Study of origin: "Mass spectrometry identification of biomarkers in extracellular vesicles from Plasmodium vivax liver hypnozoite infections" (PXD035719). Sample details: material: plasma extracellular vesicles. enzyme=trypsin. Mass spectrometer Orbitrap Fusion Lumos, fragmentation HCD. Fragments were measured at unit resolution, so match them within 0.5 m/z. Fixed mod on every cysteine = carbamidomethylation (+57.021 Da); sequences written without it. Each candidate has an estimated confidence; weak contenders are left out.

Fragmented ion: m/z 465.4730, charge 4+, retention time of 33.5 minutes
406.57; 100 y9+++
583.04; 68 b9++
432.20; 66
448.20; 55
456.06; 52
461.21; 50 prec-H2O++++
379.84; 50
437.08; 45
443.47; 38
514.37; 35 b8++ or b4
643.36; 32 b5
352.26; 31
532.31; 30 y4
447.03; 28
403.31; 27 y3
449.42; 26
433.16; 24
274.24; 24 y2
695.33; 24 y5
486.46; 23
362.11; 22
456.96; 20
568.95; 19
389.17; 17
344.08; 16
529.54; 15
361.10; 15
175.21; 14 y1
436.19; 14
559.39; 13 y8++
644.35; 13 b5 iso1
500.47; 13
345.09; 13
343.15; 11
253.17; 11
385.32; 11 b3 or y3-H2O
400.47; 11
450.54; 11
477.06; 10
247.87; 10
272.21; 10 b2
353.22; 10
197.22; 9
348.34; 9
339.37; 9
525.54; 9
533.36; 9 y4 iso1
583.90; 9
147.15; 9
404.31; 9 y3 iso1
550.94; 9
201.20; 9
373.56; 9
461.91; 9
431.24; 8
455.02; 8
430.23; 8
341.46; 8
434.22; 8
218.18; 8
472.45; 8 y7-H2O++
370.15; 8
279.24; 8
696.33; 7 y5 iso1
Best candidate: DRLEEVREHM(+31.99)EEVR, 0.90
Mods: dioxidation on M10
Formula: C74H123N25O29S
Calculated mass: 1857.8639 Da
Mass error: -0.6 ppm
Explained intensity: 37%
Neutral mass: 1857.863 Da